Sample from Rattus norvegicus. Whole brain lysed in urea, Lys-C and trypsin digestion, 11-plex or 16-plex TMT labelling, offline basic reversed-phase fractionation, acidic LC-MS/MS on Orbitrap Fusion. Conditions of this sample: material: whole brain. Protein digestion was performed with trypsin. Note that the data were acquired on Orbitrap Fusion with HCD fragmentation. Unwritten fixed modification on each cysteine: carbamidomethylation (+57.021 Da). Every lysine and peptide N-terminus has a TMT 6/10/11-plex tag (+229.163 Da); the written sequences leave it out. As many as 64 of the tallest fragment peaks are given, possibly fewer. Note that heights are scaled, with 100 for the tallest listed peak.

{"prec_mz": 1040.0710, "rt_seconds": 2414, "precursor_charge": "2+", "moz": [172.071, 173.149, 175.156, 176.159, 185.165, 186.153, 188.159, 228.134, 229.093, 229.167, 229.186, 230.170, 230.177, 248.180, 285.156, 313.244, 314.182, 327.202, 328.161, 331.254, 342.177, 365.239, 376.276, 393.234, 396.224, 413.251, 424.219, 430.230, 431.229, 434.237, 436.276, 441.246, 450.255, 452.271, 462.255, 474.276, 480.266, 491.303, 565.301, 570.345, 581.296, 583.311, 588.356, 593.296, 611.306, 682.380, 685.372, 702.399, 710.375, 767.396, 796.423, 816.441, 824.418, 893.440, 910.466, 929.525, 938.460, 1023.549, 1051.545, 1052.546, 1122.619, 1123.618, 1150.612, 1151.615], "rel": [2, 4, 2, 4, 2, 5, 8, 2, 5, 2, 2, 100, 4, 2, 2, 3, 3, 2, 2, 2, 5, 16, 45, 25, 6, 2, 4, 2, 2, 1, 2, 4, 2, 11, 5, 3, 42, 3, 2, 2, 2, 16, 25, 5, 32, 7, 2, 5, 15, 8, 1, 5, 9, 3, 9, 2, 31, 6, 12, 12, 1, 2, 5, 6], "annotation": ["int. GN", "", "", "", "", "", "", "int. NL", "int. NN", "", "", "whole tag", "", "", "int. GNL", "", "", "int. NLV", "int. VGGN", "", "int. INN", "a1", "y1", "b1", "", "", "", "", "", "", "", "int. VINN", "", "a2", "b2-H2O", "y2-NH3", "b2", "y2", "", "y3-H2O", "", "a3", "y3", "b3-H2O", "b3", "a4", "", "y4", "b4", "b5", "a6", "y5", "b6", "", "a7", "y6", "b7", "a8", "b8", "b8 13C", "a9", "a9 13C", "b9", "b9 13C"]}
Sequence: YSMVGGNLVINNPDK
Match confidence: confident
Chemical formula: C86[13C]8H153N21[15N]2O27S; Calculated monoisotopic mass: 2078.1236 Da; Precursor mass error: +1.8 ppm; Matched intensity: 87%; Bonds covered: 14 of 14; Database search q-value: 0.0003; From protein: Contactin-1 (Cntn1, Q63198); Location: 91-105; Observed mass: 2078.127 Da